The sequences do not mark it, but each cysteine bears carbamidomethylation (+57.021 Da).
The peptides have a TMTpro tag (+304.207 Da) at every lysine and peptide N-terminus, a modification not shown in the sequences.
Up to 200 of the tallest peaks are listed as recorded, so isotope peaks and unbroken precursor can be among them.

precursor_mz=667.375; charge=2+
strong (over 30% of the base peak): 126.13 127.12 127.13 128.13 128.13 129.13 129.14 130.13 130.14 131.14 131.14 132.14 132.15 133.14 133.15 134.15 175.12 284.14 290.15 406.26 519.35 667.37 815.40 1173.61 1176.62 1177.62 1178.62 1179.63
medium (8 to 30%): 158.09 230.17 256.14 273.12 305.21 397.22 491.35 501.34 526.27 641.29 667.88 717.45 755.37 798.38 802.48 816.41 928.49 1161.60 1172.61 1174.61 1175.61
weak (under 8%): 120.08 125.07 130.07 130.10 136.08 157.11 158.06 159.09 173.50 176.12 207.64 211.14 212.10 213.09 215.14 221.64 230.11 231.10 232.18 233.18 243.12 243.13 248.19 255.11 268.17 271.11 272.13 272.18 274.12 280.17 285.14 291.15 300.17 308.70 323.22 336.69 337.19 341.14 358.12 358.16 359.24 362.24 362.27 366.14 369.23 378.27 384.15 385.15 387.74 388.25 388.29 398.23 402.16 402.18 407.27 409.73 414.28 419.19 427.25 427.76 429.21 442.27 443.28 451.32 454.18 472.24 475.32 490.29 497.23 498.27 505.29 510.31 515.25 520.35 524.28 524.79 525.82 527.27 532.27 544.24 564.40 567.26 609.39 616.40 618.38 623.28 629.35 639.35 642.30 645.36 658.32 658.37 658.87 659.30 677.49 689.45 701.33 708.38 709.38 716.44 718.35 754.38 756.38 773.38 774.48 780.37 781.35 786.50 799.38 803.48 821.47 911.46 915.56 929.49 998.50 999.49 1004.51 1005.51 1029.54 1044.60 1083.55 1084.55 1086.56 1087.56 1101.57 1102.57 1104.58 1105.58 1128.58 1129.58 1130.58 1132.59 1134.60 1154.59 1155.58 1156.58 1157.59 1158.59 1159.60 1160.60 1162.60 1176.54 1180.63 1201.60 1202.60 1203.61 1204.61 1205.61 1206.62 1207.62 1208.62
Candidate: TIPWLEDR (prob. 0.99)
Explained intensity: 72%
Bonds covered: 7 of 7
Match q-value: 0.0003
Neutral mass: 1332.735 Da
Stretches of unproven order: none
Labelled peaks:
y1	175.12
y2	290.15
y3	419.19
y4	532.27
y5	718.35
y6	815.40
y7	928.49
b1	406.26
b2	519.35
b3	616.40
b4	802.48
b5	915.56
b6	1044.60
y1-18	157.11
y1-17	158.09
y2-18	272.13
y2-17	273.12
y3-17	402.16
y4-17	515.25
y5-17	701.33
y6-17	798.38
y7-17	911.46
b2-18	501.34
a1	378.27
a2	491.35
a4	774.48
prec-18(2+)	658.37
prec(2+)	667.37
internal-IP	211.14
internal-LE-28	215.14
internal-LE	243.13
internal-PW-28	256.14
internal-WL-28	272.18
internal-PW	284.14
internal-WL	300.17
internal-LED	358.16
internal-IPW	397.22
internal-WLE	429.21
internal-IPWL	510.31
internal-PWLE	526.27
internal-WLED	544.24
internal-PWLED	641.29
immonium W	159.09
whole tag	305.21
reporter ion	126.13
reporter ion	127.12
reporter ion	127.13
reporter ion	128.13
reporter ion	128.13
reporter ion	129.13
reporter ion	129.14
reporter ion	130.13
reporter ion	130.14
reporter ion	131.14
reporter ion	131.14
reporter ion	132.14
reporter ion	132.15
reporter ion	133.14
reporter ion	133.15
reporter ion	134.15
y1+i	176.12
y2-17+i	274.12
internal-PW+i	285.14
y2+i	291.15
internal-IPW+i	398.23
b1+i	407.27
b2+i	520.35
internal-PWLE+i	527.27
internal-PWLED+i	642.30
prec-18(2+)+i	658.87
prec(2+)+i	667.88
y6-17+i	799.38
b4+i	803.48
y6+i	816.41
y7+i	929.49

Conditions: The analysed material came from Rattus norvegicus. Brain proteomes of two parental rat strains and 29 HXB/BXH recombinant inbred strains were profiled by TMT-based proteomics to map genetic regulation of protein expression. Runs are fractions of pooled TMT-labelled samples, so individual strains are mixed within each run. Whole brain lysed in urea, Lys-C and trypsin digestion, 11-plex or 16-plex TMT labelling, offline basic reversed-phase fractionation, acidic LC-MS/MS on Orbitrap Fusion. Sample details: material: whole brain. The digestion used trypsin. Which instrument and fragmentation? Orbitrap Fusion and HCD.